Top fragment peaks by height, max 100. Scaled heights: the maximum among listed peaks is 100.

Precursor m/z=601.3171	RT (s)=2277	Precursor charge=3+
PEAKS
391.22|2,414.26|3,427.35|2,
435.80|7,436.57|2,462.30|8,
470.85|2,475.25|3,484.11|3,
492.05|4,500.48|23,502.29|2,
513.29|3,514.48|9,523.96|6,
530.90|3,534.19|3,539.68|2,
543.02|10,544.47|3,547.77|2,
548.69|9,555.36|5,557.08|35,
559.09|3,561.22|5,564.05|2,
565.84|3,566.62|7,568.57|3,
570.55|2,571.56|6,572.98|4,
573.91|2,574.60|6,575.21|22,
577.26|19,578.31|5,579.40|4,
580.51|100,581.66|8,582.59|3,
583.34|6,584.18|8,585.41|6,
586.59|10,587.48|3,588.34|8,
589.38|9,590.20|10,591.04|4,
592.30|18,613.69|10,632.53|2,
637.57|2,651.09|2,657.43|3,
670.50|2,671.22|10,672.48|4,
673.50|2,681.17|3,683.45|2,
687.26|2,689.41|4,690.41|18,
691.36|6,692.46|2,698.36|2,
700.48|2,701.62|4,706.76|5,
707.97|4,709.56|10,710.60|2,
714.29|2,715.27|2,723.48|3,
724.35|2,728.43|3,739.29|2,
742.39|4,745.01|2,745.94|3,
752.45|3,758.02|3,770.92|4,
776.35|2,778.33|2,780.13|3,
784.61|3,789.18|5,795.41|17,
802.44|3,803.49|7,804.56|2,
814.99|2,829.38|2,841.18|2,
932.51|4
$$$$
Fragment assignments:
mz,ion
391.22,y3+ +SER
462.30,y4+ +A
577.26,y5+ +D
690.41,y6+ +L
803.49,y7+ +L
932.51,y8+ +E
500.48,b8++
557.08,b9++ +L
613.69,b10++ +L
671.22,b11++ +D
586.59,y10-H2O++
578.31,y5+ M+1
691.36,y6+ M+1
804.56,y7+ M+1
ID: [+57.0215]-SRKIAEQELLDASER, uncertain, 45%; SRK[+57.0215]IAEQELLDASER, outside chance, 20%
Localization is not certain.

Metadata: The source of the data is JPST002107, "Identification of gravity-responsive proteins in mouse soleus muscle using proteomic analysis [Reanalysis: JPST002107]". Biological source: Mus musculus. Digested with trypsin. Fragmentation was carried out by CID, with LTQ Orbitrap Elite as the instrument. MS2 resolution: low (0.5 m/z tolerance).